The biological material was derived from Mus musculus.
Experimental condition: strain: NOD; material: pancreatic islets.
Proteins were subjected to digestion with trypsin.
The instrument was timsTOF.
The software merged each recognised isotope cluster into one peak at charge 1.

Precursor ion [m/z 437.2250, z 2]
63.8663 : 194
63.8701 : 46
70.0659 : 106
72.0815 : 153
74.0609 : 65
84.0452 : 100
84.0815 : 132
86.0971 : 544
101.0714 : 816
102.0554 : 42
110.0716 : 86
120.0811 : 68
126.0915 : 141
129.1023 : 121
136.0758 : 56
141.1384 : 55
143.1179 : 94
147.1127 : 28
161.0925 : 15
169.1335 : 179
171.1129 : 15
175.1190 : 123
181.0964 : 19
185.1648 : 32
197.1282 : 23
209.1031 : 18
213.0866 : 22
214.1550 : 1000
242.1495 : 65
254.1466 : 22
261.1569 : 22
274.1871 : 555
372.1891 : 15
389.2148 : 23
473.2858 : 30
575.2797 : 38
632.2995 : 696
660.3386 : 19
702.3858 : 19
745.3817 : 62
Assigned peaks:
175.1190,y1
274.1871,y2
389.2148,y3
575.2797,y5
632.2995,y6
745.3817,y7
242.1495,b2
372.1891,y3-17
101.0714,a1
214.1550,a2
143.1179,internal LG-28
171.1129,internal LG
72.0815,Imm-V
84.0452,Imm-E-18
86.0971,Imm-L/I
102.0554,Imm-E
Possible sequences:
  (+57.02)-ALGGEDVR (90%)
PTMs: carbamidomethylation on the N-terminus | Precursor mass error: +0.3 ppm | Share of listed intensity explained: 74% | Backbone bonds with an ion: 6 of 7 | Protein match: Alpha-2-HS-glycoprotein (AHSG, P12763) | Species: Bos taurus | Order taken from the database: G4-E5